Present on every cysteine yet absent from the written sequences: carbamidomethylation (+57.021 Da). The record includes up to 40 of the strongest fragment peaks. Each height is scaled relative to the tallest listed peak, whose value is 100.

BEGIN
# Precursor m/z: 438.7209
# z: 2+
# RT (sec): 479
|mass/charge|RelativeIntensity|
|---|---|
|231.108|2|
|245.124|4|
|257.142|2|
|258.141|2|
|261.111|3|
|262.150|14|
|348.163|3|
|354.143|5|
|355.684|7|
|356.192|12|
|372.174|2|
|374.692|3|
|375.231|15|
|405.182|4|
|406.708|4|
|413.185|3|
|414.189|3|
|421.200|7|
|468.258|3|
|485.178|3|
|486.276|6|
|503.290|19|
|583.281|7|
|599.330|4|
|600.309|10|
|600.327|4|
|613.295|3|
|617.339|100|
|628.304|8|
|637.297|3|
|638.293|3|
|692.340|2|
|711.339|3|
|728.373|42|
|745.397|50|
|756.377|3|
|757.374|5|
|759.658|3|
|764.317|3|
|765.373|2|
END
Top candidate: MQNQISR
Conf.: secure
Modifications: none
Elemental formula: C34H61N13O12S
Calculated monoisotopic mass: 875.4283 Da
Mass error: -1.2 ppm
Cleavages seen: 5 of 6
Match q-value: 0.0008
Protein: Porin (SAMN05444388_101124, A0A1M5FVJ1)
Residues: 26-32
Organism: Flavobacterium johnsoniae
Observed mass: 875.427 Da
Cleavage: one end was not made by the enzyme
Residues the ladder does not order: S6-R7
Annotated peaks: 245.124 = y2-NH3; 262.150 = y2; 356.192 = int. NQI; 375.231 = y3; 485.178 = b4-NH3; 486.276 = y4-NH3; 503.290 = y4; 599.330 = y5-H2O; 600.309 = y5-NH3; 617.339 = y5; 728.373 = y6-NH3; 745.397 = y6

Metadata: The sample comes from Flavobacterium johnsoniae. Sample conditions: medium: CYE medium. Enzyme used for proteolysis: trypsin. The instrument used was timsTOF Pro.